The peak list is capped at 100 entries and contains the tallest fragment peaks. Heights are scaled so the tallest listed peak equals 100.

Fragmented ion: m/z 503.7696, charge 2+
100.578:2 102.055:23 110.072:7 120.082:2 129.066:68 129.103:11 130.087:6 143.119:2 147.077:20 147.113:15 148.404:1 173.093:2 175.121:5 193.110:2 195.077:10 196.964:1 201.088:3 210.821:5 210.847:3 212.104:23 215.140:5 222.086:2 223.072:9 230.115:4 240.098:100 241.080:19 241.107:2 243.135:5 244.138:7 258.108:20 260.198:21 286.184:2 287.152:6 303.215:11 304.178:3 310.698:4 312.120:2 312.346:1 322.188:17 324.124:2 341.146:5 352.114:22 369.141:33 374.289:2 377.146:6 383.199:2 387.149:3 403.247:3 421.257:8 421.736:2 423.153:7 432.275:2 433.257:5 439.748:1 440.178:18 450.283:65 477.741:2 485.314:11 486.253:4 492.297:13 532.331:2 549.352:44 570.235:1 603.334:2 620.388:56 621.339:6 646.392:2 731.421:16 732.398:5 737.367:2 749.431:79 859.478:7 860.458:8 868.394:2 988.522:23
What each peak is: y1 +K at 147.113, y2 +R at 303.215, y3 +F at 450.283, y4 +V at 549.352, y5 +A at 620.388, y5^2 at 310.698, y6 +E at 749.431, b2 +EQ at 258.108, b3 +E at 387.149, y1-18 at 129.103, y1-17 at 130.087, y2-17 at 286.184, y3-18 at 432.275, y3-17 at 433.257, y6-18 at 731.421, y6-17 at 732.398, y7-18 at 859.478, y7-17 at 860.458, b2-18 at 240.098, b2-17 at 241.080, b3-18 at 369.141, b4-18 at 440.178, a1 at 102.055, a2 at 230.115, internal EA-28 at 173.093, internal EA at 201.088, internal FR at 304.178, internal VFR at 403.247, immonium F at 120.082
Possible sequences:
1. EQEAVFRK - almost certain
Modifications: none
Elemental formula: C44H71N13O14
Monoisotopic mass: 1005.5243 Da
Explained intensity: 62%
Bonds covered: 6 of 7
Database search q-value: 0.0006
Protein: Uncharacterized zinc protease YmfH (ymfH, O31766)
Position in protein: 240-247
Species: Bacillus subtilis
Observed mass: 1005.525 Da

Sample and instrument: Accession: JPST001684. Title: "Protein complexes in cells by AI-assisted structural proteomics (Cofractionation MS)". The biological material was derived from Bacillus subtilis subsp. subtilis str. 168. Sample conditions: strain: 168. Protein digestion was performed with trypsin. The experiment used Q Exactive as its mass spectrometer.